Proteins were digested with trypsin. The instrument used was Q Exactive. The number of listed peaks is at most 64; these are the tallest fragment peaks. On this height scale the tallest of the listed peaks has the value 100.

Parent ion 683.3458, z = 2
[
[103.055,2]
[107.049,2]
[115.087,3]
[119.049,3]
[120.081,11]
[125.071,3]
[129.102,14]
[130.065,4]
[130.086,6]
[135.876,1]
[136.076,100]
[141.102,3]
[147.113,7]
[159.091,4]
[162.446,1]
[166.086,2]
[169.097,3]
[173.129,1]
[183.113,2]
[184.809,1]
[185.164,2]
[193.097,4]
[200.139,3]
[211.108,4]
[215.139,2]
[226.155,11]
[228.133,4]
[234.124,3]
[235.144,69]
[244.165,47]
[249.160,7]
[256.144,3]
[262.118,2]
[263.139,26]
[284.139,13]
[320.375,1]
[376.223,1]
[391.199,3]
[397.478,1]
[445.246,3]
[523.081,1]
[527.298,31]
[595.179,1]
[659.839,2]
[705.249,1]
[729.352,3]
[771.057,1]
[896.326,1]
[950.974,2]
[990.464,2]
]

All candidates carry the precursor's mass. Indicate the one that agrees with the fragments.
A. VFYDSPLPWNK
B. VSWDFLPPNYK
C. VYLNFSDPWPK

VYLNFSDPWPK (C).

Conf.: 0.99
Annotation:
  120.081 Imm-F
  129.102 y1-H2O
  130.086 y1-NH3
  136.076 Imm-Y
  147.113 y1
  159.091 Imm-W
  200.139 internal LN-CO
  226.155 y2-H2O
  228.133 internal LN
  234.124 internal NF-CO
  235.144 a2
  244.165 y2
  256.144 internal PW-CO
  262.118 internal NF
  263.139 b2
  284.139 internal PW
  376.223 b3
  391.199 internal YLN
  527.298 y4
  729.352 y6
  990.464 y8